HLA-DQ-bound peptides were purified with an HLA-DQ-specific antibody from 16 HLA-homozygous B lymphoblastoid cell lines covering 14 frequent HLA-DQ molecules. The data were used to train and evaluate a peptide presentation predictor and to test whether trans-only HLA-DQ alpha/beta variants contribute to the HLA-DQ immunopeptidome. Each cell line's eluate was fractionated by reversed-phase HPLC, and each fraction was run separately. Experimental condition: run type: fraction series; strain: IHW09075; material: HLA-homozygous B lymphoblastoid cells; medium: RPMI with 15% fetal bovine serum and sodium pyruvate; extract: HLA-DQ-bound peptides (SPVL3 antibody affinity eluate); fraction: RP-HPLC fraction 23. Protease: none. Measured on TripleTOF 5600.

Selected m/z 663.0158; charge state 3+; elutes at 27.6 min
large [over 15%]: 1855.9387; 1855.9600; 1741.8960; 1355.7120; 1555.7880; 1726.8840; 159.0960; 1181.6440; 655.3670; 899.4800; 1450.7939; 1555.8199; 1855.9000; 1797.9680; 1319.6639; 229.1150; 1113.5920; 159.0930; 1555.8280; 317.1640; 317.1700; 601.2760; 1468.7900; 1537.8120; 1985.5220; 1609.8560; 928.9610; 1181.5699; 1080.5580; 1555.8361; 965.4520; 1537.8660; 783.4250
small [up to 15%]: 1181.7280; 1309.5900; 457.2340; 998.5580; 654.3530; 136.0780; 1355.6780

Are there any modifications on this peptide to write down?
Modifications to report: none.

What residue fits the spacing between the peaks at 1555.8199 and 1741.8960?
The distance between the peaks is 186.0761, which fits the residue mass of tryptophan (W), 186.0793.

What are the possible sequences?
1. EQQRLKSQDLELSWNL | almost certain

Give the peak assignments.
immonium W: 159.0930
y2-NH3: 229.1150
b5: 655.3670
b6: 783.4250
b8: 998.5580
b9: 1113.5920
b11: 1355.6780
b12-H2O: 1450.7939
b12: 1468.7900
b13-H2O: 1537.8120
b13: 1555.8199
b14: 1741.8960
b15: 1855.9387